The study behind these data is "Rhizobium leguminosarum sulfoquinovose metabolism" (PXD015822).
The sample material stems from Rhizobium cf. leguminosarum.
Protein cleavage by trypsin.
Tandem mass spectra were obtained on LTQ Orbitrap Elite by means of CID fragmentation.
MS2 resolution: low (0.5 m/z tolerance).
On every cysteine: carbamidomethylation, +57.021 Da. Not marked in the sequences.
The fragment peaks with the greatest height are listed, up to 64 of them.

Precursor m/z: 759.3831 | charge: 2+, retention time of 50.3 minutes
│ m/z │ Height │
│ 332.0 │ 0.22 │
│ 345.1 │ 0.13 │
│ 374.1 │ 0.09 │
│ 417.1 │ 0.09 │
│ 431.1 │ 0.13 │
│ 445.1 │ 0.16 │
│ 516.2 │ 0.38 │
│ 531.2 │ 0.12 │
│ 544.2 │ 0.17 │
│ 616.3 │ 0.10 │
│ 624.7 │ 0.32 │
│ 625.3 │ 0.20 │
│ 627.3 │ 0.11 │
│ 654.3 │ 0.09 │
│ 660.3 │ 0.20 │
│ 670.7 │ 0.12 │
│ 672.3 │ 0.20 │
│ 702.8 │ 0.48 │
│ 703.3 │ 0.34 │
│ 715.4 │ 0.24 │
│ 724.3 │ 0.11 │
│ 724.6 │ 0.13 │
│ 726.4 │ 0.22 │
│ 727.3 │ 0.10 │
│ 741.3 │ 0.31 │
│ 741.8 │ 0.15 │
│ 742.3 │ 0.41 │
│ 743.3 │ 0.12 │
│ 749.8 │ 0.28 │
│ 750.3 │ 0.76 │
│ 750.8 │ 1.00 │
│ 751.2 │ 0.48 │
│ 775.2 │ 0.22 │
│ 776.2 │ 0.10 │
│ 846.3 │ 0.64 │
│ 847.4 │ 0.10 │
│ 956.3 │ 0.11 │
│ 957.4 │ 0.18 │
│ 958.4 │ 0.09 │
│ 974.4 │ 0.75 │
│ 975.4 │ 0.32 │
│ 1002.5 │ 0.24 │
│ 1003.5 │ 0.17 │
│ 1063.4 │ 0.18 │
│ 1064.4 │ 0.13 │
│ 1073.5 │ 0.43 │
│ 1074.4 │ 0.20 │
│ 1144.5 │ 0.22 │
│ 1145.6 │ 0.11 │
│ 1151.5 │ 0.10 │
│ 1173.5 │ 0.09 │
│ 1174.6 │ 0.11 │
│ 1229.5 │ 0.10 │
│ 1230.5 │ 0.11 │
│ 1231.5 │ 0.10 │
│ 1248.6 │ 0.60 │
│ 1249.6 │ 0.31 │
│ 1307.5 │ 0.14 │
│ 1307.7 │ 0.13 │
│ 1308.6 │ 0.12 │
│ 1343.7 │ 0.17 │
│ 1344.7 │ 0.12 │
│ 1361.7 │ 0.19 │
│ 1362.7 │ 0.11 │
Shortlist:
- LPYAVQADEADAVR (confidence 99%)
Mods: none; Chemical formula: C66H104N18O23; Monoisotopic mass: 1516.7522 Da; Mass error: -0.3 ppm; Explained intensity: 47%; Bond coverage: 11 of 13; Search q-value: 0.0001; Measured neutral mass: 1516.752 Da
Peak assignments: y3 345.1 | b3 374.1 | a4 417.1 | b4 445.1 | y5 531.2 | b5 544.2 | b6-H2O or y12++ 654.3 | y6 660.3 | b6 672.3 | y13++ 702.8 | a7 715.4 | p-H2O++ 750.8 | y7 775.2 | y7 isotope 776.2 | y8 846.3 | y8 isotope 847.4 | y9-NH3 957.4 | y9-NH3 isotope 958.4 | y9 974.4 | y9 isotope 975.4 | y10 1073.5 | y10 isotope 1074.4 | y11 1144.5 | y11 isotope 1145.6 | b11 1173.5 | y12 1307.5 | b13 1343.7 | b13 isotope 1344.7